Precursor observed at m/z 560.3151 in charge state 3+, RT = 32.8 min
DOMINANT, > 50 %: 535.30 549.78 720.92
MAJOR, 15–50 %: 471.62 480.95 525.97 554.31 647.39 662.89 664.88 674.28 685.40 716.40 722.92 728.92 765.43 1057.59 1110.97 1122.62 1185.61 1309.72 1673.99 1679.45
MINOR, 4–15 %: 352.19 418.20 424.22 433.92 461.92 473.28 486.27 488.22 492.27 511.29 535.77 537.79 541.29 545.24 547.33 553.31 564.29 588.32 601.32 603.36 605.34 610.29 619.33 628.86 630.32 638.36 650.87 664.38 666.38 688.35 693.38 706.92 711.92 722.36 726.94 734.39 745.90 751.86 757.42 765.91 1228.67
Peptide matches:
1. FSLTRETKKHVLYG	99%
Modified residues: none
Formula: C77H123N21O21
Calculated monoisotopic mass: 1677.9202 Da
Backbone bonds with an ion: 10 of 13
From protein: Thy-1 membrane glycoprotein (Cadr_000028874, A0A5N4C7D9)
Species: Camelus dromedarius
Precursor neutral mass: 1677.923 Da
Explained peaks:
| m/z | ion |
|---|---|
| 352.19 | y3 |
| 473.28 | y8²⁺ |
| 511.29 | y13³⁺ |
| 537.79 | y9²⁺ |
| 554.31 | prec-H2O³⁺ |
| 588.32 | y5 |
| 605.34 | b5 |
| 664.38 | b11²⁺ |
| 666.38 | y11²⁺ |
| 711.92 | b12-H2O²⁺ |
| 716.40 | y6 |
| 720.92 | b12²⁺ |
| 722.92 | y12²⁺ |
| 734.39 | b6 |
| 757.42 | y13-H2O²⁺ |
| 1228.67 | b10 |
| 1309.72 | b11-H2O |

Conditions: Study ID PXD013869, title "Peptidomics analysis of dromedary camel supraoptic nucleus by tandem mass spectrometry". Derived from Camelus dromedarius. Experimental condition: run type: fraction series; material: supraoptic nucleus; setting: winter; extract: aqueous 2,5-dihydroxybenzoic acid extract, C18 HPLC fraction. Prep note: protease digestion skipped. The experiment used impact HD as its mass spectrometer.